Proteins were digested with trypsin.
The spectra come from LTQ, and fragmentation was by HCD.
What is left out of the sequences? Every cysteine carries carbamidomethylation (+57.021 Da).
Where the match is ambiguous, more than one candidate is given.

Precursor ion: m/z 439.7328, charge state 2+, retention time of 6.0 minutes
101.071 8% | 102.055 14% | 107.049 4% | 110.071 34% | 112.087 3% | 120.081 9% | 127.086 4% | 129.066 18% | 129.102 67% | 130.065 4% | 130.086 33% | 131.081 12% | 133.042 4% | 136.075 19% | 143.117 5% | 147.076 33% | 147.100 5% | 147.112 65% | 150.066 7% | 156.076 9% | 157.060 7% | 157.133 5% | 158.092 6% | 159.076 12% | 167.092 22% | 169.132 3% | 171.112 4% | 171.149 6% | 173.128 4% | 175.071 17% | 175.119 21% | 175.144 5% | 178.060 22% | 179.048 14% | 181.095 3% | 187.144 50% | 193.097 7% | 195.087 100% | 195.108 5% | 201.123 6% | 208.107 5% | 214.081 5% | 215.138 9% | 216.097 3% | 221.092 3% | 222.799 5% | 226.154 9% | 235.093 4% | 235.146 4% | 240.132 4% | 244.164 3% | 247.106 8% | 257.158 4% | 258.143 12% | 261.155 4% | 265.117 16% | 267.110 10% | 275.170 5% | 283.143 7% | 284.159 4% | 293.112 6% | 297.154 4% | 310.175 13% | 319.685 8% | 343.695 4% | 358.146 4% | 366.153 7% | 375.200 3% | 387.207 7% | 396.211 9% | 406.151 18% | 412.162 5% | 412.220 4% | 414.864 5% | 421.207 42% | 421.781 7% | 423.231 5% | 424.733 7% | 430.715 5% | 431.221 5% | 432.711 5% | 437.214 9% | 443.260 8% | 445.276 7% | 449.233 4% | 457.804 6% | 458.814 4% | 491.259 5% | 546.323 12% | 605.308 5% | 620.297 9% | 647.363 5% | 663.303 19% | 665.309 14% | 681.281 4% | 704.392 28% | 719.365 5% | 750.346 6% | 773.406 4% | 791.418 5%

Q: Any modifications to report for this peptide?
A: No, none to report.

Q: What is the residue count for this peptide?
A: It has 9 residues.

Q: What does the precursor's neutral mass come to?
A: Neutral mass: 877.451 Da; formula: (m/z − 1.00728) × 2.

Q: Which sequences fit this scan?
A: SSGTTGLQK
Certainty: 99%

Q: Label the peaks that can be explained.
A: 147.112 y1, 275.170 y2, 445.276 y4, 546.323 y5, 704.392 y7, 791.418 y8, 396.211 y8 2+, 175.071 b2, 129.102 y1-H2O, 130.086 y1-NH3, 257.158 y2-H2O, 258.143 y2-NH3, 343.695 y7-H2O 2+, 773.406 y8-H2O, 387.207 y8-H2O 2+, 157.060 b2-H2O, 214.081 b3-H2O, 147.076 a2, 431.221 prec-NH3 2+, 101.071 imm(Q)

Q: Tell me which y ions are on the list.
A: y1, y2, y4, y5, y7 and y8.

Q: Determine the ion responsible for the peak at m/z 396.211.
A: Identity of m/z 396.211: y8 2+ - the last 8 residues (SGTTGLQK), charge 2+.

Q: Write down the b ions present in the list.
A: b2.

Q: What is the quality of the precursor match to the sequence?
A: The error is +0.6 ppm relative to the theoretical m/z of 439.7325.